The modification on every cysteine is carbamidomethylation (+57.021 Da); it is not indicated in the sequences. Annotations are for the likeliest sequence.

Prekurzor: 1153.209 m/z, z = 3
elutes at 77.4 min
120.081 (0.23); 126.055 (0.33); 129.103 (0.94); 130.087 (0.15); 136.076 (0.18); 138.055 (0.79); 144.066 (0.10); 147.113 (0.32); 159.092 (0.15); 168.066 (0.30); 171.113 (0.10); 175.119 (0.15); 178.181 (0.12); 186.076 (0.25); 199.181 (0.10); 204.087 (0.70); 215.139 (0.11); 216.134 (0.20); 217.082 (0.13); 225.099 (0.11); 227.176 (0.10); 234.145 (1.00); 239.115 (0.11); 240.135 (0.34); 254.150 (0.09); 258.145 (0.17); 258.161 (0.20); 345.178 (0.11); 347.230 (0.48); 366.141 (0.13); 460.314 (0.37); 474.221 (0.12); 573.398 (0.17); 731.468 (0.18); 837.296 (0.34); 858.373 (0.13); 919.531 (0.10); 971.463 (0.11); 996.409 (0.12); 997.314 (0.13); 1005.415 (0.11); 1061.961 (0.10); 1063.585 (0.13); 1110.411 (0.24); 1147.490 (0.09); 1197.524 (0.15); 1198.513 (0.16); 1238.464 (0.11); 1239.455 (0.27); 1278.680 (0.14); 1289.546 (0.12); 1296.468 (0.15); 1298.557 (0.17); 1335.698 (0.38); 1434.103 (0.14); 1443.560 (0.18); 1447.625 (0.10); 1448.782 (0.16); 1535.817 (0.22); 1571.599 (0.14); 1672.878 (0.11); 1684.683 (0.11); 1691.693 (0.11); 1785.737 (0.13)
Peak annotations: none
Shortlist: none found

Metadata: Conditions of this sample: organism: Mus musculus; material: brain; treatment: sialidase. The peptides come from proteins digested with trypsin. MS/MS on Orbitrap Fusion Lumos, fragmentation by HCD.